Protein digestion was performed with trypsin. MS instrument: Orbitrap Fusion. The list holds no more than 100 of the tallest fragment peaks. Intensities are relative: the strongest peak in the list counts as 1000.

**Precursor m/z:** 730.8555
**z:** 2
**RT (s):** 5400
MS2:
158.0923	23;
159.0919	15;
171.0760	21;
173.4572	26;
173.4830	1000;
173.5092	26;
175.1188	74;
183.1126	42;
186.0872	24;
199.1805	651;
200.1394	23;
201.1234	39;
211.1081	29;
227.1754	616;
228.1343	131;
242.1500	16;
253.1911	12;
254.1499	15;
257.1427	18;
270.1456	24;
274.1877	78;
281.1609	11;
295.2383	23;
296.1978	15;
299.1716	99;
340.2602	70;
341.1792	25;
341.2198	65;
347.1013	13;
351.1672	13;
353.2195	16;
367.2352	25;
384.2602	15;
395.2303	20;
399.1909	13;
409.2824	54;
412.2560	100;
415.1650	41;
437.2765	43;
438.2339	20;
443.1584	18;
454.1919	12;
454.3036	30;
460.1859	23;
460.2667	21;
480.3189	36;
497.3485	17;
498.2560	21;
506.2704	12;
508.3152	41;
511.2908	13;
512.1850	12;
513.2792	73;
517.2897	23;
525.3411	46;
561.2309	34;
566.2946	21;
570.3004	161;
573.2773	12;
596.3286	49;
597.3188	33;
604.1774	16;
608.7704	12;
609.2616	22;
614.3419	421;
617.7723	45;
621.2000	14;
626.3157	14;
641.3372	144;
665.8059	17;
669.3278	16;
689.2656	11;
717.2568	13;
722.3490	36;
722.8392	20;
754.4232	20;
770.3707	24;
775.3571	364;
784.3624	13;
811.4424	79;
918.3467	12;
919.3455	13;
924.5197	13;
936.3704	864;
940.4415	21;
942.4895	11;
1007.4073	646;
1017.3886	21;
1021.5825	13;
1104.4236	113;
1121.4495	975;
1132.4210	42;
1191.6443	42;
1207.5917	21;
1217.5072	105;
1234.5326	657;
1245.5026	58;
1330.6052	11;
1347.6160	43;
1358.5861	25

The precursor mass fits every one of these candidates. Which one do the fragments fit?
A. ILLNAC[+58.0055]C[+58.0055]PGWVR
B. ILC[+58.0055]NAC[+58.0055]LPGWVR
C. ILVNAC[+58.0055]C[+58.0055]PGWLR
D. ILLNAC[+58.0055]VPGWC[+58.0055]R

Answer: A, ILLNAC[+58.0055]C[+58.0055]PGWVR.

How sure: 99%
Peak labels:
175.1188: y1
274.1877: y2
460.2667: y3
517.2897: y4
614.3419: y5
775.3571: y6
936.3704: y7
1007.4073: y8
1121.4495: y9
561.2309: y9++
1234.5326: y10
617.7723: y10++
1347.6160: y11
227.1754: b2
340.2602: b3
454.3036: b4
525.3411: b5
158.0923: y1-NH3
597.3188: y5-NH3
919.3455: y7-NH3
1104.4236: y9-NH3
1217.5072: y10-NH3
609.2616: y10-NH3++
1330.6052: y11-NH3
665.8059: y11-NH3++
437.2765: b4-NH3
508.3152: b5-NH3
669.3278: b6-NH3
199.1805: a2
497.3485: a5
722.3490: prec-NH3++
186.0872: internal NA
200.1394: internal LN-CO
228.1343: internal LN
299.1716: internal LNA
341.2198: internal LLN
347.1013: internal NAC[+58.0055]
412.2560: internal LLNA
460.1859: internal LNAC[+58.0055]
159.0919: W immonium